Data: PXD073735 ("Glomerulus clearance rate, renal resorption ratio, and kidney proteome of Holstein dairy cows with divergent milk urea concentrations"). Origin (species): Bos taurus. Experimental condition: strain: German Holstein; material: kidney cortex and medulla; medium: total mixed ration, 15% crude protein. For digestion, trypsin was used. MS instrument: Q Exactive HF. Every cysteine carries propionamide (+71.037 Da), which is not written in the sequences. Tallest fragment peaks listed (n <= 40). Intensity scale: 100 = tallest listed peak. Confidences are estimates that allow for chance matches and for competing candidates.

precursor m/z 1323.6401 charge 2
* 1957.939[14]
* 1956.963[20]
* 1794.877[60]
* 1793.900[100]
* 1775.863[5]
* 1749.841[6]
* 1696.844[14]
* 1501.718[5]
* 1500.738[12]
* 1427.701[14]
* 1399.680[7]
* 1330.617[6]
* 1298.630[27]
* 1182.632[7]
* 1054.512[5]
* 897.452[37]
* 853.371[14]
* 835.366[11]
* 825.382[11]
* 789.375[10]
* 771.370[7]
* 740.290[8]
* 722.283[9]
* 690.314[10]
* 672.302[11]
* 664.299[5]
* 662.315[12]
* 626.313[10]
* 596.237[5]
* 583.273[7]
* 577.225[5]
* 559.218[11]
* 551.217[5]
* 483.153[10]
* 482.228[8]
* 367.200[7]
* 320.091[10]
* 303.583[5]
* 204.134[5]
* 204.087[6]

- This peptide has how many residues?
  It contains 25 residues.

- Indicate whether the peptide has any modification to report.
  Yes, it carries oxidation on M2.

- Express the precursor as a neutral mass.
  2645.266 Da, obtained as 2 × (m/z − 1.00728).

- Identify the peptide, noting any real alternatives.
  {"GM(ox)DLSGIYPPVTTPFTATAEVDYGK": "firm, 99%"}

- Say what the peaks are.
  1793.900 = y17; 897.452 = y17(2+); 1298.630 = y12; 1956.963 = y18; 1696.844 = y16; 853.371 = b8; 1427.701 = b14-H2O; 1500.738 = y14; 662.315 = a7; 835.366 = b8-H2O; 825.382 = a8; 559.218 = b6-H2O; 672.302 = b7-H2O; 690.314 = b7; 320.091 = b3; 626.313 = b7-CH4SO; 789.375 = b8-CH4SO; 482.228 = y4; 367.200 = y3; 1399.680 = y13; 577.225 = b6; 1054.512 = y10; 204.134 = y2